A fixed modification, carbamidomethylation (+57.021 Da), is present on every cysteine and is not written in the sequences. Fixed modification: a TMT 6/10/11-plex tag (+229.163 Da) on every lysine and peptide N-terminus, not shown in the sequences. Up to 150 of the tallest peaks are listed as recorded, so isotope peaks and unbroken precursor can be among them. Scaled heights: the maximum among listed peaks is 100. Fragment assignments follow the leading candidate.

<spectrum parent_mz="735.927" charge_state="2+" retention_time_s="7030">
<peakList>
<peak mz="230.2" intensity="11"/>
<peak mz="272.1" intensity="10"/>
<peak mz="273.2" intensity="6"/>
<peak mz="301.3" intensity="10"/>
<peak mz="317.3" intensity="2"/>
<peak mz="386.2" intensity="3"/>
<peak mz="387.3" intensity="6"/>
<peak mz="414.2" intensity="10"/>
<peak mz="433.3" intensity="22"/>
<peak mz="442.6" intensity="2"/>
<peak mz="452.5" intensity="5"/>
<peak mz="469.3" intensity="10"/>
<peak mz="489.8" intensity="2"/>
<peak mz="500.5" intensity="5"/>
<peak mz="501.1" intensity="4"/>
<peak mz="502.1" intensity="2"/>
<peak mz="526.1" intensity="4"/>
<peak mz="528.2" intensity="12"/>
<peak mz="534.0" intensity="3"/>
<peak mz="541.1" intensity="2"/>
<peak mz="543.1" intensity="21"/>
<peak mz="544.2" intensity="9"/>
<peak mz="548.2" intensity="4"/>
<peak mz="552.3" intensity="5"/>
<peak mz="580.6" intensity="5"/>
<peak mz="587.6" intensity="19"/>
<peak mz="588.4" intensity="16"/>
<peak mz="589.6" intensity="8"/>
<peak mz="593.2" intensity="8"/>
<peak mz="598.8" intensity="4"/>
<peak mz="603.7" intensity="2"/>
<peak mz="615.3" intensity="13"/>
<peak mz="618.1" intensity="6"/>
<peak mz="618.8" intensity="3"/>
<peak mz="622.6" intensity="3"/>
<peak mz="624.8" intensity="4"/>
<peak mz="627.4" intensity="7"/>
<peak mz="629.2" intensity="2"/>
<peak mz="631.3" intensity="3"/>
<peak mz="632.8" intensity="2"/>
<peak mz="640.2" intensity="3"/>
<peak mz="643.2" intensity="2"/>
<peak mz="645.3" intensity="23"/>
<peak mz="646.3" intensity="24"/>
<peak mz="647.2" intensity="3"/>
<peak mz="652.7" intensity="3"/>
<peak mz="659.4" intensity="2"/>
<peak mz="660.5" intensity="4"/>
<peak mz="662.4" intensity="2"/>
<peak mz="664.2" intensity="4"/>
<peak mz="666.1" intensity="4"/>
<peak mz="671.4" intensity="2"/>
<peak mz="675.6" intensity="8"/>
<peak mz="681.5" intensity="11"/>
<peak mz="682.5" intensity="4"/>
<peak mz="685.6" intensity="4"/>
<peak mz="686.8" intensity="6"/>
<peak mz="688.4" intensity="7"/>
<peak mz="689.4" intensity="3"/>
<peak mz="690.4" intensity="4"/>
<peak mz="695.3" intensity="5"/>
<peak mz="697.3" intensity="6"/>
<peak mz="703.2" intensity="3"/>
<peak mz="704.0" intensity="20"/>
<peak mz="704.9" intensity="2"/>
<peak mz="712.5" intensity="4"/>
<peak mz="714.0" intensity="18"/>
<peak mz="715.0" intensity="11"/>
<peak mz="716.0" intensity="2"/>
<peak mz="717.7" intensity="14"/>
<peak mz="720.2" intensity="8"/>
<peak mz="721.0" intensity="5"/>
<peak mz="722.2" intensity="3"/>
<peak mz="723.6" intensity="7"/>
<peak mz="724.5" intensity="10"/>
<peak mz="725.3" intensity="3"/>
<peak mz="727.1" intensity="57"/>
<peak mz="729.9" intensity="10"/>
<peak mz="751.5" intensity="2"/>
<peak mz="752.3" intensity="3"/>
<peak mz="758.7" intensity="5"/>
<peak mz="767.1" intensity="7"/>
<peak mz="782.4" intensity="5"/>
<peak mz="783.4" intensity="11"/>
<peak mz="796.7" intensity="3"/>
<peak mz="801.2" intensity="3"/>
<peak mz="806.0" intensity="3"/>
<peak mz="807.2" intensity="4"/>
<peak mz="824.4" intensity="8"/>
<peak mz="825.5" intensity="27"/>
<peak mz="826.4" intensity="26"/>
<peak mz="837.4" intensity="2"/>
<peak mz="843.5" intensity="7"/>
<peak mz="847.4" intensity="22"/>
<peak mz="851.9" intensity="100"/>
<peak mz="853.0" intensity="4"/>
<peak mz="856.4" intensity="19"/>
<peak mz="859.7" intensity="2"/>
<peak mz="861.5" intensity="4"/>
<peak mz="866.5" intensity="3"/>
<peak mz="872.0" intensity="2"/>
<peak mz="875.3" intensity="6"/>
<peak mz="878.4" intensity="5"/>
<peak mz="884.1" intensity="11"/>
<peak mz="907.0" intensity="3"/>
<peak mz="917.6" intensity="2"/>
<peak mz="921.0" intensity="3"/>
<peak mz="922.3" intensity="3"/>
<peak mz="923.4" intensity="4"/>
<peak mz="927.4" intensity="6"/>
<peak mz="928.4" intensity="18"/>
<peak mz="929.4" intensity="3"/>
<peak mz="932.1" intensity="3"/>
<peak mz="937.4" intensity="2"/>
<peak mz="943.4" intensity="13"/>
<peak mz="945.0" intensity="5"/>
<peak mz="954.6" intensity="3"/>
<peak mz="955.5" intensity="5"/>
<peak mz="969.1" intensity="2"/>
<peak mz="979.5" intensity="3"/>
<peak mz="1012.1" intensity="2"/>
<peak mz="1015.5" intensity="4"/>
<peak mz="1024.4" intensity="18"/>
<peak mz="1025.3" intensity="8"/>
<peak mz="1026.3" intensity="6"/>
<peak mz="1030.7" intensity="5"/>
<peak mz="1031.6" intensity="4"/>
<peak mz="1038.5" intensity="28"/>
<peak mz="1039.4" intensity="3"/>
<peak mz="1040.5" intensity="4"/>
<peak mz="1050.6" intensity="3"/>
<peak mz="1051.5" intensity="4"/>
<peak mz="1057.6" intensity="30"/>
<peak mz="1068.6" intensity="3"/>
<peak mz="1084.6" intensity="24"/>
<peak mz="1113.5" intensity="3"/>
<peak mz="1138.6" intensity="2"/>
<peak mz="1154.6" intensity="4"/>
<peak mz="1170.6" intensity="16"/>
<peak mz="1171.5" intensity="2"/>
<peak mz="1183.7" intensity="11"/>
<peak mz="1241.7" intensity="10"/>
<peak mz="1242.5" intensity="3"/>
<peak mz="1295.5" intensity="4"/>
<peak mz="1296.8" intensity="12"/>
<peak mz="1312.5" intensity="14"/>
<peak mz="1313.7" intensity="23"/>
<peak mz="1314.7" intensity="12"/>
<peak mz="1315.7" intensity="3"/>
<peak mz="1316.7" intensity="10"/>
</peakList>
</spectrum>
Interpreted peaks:
m/z 387.3: y3 +VIR
m/z 688.4: y6 +TAE
m/z 856.4: y8 +PA
m/z 943.4: y9 +S
m/z 1057.6: y10 +N
m/z 1170.6: y11 +I
m/z 301.3: b1 +A
m/z 414.2: b2 +I
m/z 528.2: b3 +N
m/z 615.3: b4 +S
m/z 783.4: b6 +PA
m/z 955.5: b8 +TA
m/z 1084.6: b9 +E
m/z 1183.7: b10 +V
m/z 1296.8: b11 +I
m/z 671.4: y6-NH3
m/z 1040.5: y10-NH3
m/z 866.5: b7-H2O
m/z 727.1: precursor-H2O^2
m/z 689.4: y6+i
m/z 1171.5: y11+i
Candidate: AINSPATAEVIR
Certainty: high
Modifications: only the fixed ones
Formula: C61[13C]4H112N17[15N]O20
Calculated monoisotopic mass: 1469.8405 Da
Share of listed intensity explained: 22%
Backbone bonds with an ion: 9 of 11
Source protein: Aldehyde oxidase 3 (Aox3, Q5QE80)
Location: 1296-1307
Neutral mass: 1469.839 Da
Specificity: one end was not made by the enzyme

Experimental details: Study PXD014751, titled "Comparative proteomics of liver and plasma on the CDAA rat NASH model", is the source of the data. organism=Rattus norvegicus. Protein cleavage by trypsin. Data were collected with CID fragmentation on Orbitrap Fusion Lumos. Low-resolution MS/MS; allow 0.5 m/z on fragment masses.